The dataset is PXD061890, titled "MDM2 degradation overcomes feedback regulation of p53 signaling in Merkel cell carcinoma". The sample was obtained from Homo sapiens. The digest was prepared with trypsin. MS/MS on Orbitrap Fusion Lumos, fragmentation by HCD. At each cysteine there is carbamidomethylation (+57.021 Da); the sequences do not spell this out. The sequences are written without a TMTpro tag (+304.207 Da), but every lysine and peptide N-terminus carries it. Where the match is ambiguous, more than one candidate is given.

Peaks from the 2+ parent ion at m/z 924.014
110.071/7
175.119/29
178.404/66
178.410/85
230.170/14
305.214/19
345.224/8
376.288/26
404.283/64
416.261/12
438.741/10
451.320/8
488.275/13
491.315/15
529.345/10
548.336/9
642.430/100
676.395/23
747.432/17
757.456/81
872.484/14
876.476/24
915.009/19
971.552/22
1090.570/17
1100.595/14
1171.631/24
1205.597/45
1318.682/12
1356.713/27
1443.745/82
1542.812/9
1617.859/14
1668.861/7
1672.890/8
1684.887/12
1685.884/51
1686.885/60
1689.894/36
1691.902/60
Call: VSGQAEVDDILAAVR [99%]
Modifications: only the fixed ones
Formula: C73[13C]7H136N20[15N]2O27
Intensity explained: 61%
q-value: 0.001
Taxon: Homo sapiens
Observed mass: 1846.013 Da
Order not fixed by the main ion series: A13-V14
Fragment ions:
y1	175.119
cleaved tag	305.214
y3	345.224
a1	376.288
b1	404.283
y4	416.261
b2	491.315
y5	529.345
b3	548.336
y6	642.430
b4	676.395
b5	747.432
y7	757.456
y8	872.484
b6	876.476
prec-18^2	915.009
y9	971.552
b8	1090.570
y10	1100.595
y11	1171.631
b9	1205.597
b10	1318.682
y13	1356.713
y14	1443.745